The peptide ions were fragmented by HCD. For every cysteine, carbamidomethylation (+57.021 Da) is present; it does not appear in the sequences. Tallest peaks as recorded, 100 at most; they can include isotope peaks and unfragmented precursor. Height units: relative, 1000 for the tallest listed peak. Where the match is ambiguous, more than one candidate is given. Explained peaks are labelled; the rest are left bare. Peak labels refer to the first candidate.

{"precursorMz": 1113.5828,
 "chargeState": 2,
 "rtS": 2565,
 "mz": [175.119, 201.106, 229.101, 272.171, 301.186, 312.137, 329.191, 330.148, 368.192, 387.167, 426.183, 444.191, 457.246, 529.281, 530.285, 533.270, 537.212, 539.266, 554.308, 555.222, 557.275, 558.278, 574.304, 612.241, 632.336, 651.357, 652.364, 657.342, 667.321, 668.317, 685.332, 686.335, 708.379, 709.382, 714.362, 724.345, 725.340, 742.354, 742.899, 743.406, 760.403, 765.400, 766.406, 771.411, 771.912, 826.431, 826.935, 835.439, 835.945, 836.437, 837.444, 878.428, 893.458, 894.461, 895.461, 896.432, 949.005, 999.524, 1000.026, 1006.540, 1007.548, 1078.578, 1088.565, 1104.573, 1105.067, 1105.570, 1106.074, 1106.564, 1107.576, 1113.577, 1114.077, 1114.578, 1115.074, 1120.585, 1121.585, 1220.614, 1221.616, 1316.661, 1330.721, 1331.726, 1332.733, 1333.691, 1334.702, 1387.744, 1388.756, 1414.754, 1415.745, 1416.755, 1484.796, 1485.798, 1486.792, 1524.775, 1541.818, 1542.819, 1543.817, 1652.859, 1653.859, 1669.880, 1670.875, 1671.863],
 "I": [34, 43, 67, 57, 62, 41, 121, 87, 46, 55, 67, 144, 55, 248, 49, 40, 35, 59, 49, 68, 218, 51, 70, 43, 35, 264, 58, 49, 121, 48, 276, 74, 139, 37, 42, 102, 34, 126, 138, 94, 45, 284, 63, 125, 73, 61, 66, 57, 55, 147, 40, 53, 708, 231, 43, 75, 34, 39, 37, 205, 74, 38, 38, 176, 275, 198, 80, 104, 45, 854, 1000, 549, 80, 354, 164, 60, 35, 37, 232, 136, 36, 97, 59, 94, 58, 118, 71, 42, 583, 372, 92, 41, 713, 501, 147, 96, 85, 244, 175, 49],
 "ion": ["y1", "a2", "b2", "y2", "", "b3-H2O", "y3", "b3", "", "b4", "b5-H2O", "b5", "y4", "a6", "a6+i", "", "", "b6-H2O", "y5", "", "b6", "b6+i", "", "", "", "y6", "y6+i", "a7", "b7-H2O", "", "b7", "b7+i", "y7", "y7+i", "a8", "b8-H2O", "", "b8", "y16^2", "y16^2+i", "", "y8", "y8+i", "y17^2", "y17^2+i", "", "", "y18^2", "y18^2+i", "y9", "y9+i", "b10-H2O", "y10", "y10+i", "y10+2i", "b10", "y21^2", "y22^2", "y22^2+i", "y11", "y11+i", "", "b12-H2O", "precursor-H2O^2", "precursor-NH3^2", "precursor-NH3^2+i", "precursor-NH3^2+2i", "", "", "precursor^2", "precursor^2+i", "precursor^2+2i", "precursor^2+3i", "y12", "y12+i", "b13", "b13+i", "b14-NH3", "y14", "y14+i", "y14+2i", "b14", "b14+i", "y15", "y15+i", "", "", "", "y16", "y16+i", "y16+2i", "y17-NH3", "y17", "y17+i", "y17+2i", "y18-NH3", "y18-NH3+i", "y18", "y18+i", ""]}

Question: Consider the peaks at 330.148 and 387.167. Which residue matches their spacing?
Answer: Between the peaks lies a gap of 57.019, matching glycine (G), for which the residue mass is 57.021.

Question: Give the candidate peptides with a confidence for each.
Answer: PMTGGIQGPGPINIGAGGPPQGPR [probable]

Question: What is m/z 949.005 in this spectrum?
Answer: m/z 949.005 is due to y21^2, that is, the last 21 residues (GGIQGPGPINIGAGGPPQGPR), charge 2+.